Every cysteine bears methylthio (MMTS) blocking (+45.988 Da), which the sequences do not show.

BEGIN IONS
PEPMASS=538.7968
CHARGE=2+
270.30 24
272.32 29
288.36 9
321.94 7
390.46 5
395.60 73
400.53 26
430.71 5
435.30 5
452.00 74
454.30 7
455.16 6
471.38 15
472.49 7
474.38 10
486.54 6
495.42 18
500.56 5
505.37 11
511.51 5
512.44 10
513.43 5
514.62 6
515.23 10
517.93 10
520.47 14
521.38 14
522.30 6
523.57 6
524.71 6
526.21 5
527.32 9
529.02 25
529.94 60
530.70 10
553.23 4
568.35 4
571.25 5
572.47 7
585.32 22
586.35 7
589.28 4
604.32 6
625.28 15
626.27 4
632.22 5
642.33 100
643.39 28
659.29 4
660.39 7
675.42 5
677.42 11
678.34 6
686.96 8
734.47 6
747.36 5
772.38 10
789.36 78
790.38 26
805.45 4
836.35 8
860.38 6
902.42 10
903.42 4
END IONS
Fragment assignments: 272.32 = y2+ +PR | 471.38 = y4+ +AK | 585.32 = y5+ +N | 642.33 = y6+ +G | 789.36 = y7+ +F | 395.60 = y7++ | 495.42 = y9++ +SI | 288.36 = b3+ +SSI | 435.30 = b4+ +F | 677.42 = b7+ +GNA | 805.45 = b8+ +K | 454.30 = y4-NH3+ | 568.35 = y5-NH3+ | 625.28 = y6-NH3+ | 772.38 = y7-NH3+ | 270.30 = b3-H2O+ | 589.28 = b6-NH3+ | 659.29 = b7-H2O+ | 660.39 = b7-NH3+ | 452.00 = y8++ or b9++ | 902.42 = y8+ or b9+ | 529.94 = p-H2O++ | 472.49 = y4+ 13C | 586.35 = y5+ 13C | 626.27 = y6-NH3+ 13C | 643.39 = y6+ 13C | 678.34 = b7+ 13C | 790.38 = y7+ 13C
Match: SSIFGNAKPR (0.99)
Elemental formula: C47H77N15O14
Calculated monoisotopic mass: 1075.5774 Da
Intensity explained: 70%
Bonds covered: 7 of 9
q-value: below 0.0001
From protein: RRM domain-containing protein (BEMITA_LOCUS12562, A0A9P0AN00)
Protein's organism: Bemisia tabaci
Neutral mass: 1075.579 Da

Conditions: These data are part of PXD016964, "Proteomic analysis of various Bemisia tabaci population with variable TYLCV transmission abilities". Organism(s): Bemisia tabaci. Protein cleavage by trypsin. Spectra from LTQ Orbitrap Velos. The fragment scans are low resolution (about ±0.5 m/z).